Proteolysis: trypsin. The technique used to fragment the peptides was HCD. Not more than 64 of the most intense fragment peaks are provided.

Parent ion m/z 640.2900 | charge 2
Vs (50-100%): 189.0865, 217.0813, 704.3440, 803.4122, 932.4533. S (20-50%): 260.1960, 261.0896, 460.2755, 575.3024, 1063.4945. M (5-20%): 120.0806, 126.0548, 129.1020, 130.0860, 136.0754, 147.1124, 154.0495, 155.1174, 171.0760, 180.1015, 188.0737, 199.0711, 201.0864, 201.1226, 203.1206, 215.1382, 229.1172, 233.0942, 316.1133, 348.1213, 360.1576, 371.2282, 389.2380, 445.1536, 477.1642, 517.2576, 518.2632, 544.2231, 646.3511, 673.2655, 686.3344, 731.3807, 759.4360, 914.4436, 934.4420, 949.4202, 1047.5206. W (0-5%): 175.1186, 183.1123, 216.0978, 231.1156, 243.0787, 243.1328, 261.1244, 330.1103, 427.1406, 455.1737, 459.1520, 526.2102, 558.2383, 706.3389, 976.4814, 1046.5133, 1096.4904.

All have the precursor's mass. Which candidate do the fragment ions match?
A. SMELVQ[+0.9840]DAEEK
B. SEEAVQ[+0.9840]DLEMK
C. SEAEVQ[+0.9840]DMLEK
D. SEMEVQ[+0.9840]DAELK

(D)
b and y ions that find a matching peak: 3 for A, 4 for B, 4 for C and 12 for D.

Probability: 99%
Assigned peaks: y1-H2O at 129.1020, y1-NH3 at 130.0860, y1 at 147.1124, a2 at 189.0865, b2-H2O at 199.0711, internal AE at 201.0864, internal EV-CO at 201.1226, internal EL-CO at 215.1382, b2 at 217.0813, internal EV at 229.1172, internal EM-CO at 233.0942, internal EM-H2O at 243.0787, internal EL at 243.1328, y2 at 260.1960, internal EM at 261.0896, internal Q[+0.9840]DA at 316.1133, b3-H2O at 330.1103, b3 at 348.1213, internal MEV at 360.1576, y3-H2O at 371.2282, y3 at 389.2380, internal Q[+0.9840]DAE at 445.1536, b4-H2O at 459.1520, y4 at 460.2755, b4 at 477.1642, y5 at 575.3024, y6-H2O at 686.3344, y6 at 704.3440, y7 at 803.4122, y8-H2O at 914.4436, y8 at 932.4533, y9 at 1063.4945